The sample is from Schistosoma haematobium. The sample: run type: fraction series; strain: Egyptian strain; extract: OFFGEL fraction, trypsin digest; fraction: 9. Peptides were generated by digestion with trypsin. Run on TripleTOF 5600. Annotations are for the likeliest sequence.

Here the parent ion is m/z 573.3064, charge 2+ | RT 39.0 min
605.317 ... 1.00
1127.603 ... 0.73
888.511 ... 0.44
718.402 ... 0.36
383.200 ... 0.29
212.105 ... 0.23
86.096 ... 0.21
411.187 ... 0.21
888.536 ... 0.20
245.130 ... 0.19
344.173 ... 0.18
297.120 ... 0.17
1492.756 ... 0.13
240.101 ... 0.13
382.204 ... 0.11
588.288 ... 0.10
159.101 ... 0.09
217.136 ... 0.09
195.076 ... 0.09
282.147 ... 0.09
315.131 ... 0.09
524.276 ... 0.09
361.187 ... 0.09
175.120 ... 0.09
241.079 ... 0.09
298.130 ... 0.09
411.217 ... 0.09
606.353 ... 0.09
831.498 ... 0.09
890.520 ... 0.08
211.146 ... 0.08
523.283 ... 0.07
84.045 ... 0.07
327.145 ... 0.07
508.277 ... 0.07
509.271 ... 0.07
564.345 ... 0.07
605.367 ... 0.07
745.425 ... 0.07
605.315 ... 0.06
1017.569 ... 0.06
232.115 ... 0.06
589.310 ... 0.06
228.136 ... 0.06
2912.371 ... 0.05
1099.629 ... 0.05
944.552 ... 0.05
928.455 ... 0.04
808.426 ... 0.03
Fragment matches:
y1 +R: 175.12
y4 +PFW: 605.32
y5 +L: 718.40
y6 +I: 831.50
y7 +G: 888.51
y8 +E: 1017.57
y8++: 509.27
b3 +QEG: 315.13
y2-NH3: 344.17
y4-NH3: 588.29
b2-H2O: 240.10
b2-NH3: 241.08
b3-H2O: 297.12
b4-NH3: 411.19
b5-H2O: 523.28
b5-NH3: 524.28
int(LP): 211.15
int(PF-CO): 217.14
int(PF): 245.13
E-H2O immonium: 84.05
L/I immonium: 86.10
Possible sequences: {"QEGILPFWR": "50%", "QEGLLPFWR": "50%"}